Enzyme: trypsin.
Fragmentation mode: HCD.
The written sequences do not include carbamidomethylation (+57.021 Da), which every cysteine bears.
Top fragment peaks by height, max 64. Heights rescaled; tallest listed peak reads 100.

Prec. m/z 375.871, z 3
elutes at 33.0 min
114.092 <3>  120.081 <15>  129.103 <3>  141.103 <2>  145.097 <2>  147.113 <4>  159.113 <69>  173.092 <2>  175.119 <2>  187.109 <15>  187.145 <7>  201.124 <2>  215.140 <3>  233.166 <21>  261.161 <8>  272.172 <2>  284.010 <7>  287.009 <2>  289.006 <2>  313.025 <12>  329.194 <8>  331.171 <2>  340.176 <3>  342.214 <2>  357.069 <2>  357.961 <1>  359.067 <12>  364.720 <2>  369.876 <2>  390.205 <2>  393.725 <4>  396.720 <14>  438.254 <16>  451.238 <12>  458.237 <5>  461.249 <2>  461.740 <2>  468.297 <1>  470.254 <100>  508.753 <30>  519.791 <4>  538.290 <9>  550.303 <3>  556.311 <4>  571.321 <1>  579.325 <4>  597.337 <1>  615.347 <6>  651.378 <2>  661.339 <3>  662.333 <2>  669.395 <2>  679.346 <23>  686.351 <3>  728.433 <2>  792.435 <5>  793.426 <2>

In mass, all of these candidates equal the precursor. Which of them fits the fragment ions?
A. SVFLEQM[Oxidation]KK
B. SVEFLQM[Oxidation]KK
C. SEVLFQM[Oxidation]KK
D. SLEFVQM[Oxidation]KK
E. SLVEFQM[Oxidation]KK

A, SVFLEQM[Oxidation]KK. A count of matched b and y ions gives 9 for A, 5 for B, 3 for C, 4 for D and 4 for E.

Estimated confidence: 99%
Ions assigned: {"y1": 147.113, "y4": 550.303, "y5": 679.346, "y5^2+": 340.176, "y6": 792.435, "y6^2+": 396.720, "y7^2+": 470.254, "y8^2+": 519.791, "b2": 187.109, "y1-H2O": 129.103, "y5-CH4SO": 615.347, "y5-H2O": 661.339, "y5-H2O^2+": 331.171, "y6-CH4SO": 728.433, "y6-CH4SO^2+": 364.720, "y7-CH4SO^2+": 438.254, "y7-H2O^2+": 461.249, "y7-NH3^2+": 461.740, "b6-H2O": 686.351, "a2": 159.113, "FL-CO internal": 233.166, "FL internal": 261.161, "FLE internal": 390.205, "imm(F)": 120.081}